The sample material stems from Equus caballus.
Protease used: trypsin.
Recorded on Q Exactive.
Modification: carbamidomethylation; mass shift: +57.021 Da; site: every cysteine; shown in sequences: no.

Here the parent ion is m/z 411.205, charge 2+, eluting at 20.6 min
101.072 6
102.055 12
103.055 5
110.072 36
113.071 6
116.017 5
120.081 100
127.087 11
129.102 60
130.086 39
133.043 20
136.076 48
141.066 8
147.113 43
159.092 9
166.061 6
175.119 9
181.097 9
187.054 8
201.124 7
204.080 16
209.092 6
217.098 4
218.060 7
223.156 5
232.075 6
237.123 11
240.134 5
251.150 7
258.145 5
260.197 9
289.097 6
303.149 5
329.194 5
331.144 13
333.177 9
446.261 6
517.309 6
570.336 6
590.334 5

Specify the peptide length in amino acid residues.
The peptide is 7 residues long.

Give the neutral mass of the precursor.
820.395 Da, found by subtracting 1.00728 from the m/z and multiplying the difference by 2.

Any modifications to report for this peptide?
No, none.

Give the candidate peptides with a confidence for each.
CACGILK
Assignment confidence: 90%
Competing matches: none found

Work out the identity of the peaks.
129.102 y1-H2O, 130.086 y1-NH3, 133.043 a1, 147.113 y1, 204.080 a2, 232.075 b2, 260.197 y2, 289.097 internal ACG, 331.144 internal CGI, 590.334 y5

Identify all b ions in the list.
b2.

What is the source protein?
Vitamin K-dependent protein Z (PROZ, F6SR87), residues 170 to 176.

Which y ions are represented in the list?
y1, y2 and y5.